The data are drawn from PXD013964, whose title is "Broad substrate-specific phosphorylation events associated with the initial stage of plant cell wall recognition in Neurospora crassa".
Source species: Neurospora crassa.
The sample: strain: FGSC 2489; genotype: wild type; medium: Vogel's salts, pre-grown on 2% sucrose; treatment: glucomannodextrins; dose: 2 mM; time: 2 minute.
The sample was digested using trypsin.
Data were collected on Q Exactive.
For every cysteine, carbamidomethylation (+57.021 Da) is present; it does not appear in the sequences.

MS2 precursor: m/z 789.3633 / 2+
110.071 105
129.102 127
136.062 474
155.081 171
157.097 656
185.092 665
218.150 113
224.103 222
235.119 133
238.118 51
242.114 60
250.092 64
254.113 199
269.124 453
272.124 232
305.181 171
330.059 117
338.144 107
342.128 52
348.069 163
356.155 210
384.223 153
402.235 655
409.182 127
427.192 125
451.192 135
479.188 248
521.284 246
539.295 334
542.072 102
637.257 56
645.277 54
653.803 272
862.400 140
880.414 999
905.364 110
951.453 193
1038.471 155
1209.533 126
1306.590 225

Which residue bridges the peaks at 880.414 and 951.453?
Delta = 71.039; match: alanine (A) (residue mass 71.037).

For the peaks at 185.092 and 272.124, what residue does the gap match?
Delta = 87.032; match: serine (S) (residue mass 87.032).

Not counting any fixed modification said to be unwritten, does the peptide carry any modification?
Modifications to report: none.

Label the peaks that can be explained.
y8 880.414 | b2 185.092 | a2 157.097 | y4 402.235 | int. PGN 269.124 | y5 539.295 | y13^2 653.803 | int. PEDH 479.188 | y5-H2O 521.284 | b3 272.124 | y13 1306.590 | int. SPG-H2O 224.103 | int. SPGN 356.155 | b3-H2O 254.113 | y9 951.453 | y3 305.181 | int. PG 155.081 | y4-H2O 384.223 | y8-H2O 862.400 | int. HP 235.119 | y1-H2O 129.102 | int. PGNSA 427.192 | y2 218.150 | imm(H) 110.071 | int. SPG 242.114 | int. PED 342.128

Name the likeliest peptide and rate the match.
1) SPSPGNSAPEDHPSAK (confidence 99%)

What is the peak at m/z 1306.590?
mz=1306.590; ion=y13; description=the last 13 residues (PGNSAPEDHPSAK), charge 1+

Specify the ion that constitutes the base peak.
The annotation at m/z 880.414 is y8, which stands for the last 8 residues (PEDHPSAK), charge 1+.